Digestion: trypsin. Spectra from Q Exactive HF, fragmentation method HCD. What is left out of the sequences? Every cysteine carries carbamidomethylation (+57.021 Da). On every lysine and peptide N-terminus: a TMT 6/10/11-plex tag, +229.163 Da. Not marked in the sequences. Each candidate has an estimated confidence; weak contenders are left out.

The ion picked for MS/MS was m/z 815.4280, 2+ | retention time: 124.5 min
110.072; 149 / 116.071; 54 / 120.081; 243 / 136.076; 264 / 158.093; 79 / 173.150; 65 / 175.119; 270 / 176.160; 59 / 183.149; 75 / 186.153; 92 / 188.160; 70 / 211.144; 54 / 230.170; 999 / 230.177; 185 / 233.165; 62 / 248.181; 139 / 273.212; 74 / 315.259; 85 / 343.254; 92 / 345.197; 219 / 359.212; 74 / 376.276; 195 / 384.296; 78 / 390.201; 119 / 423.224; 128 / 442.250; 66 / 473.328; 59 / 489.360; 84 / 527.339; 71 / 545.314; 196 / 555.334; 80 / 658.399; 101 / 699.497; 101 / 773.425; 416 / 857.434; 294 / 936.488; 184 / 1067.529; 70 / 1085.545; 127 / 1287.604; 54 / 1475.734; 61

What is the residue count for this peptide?
11 amino acid residues.

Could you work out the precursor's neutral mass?
Neutral mass = 2 × (m/z − 1.00728) = 1628.841 Da.

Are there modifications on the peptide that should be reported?
No, nothing to report.

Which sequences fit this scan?
LSDLDYMQFIR (99%)

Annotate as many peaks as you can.
y1 175.119; y6 857.434; y8 1085.545; y10 1287.604; b1 343.254; b3 545.314; b4 658.399; b5 773.425; b6 936.488; b7 1067.529; y1-NH3 158.093; a1 315.259; imm F 120.081; imm Y 136.076; cleaved tag 230.170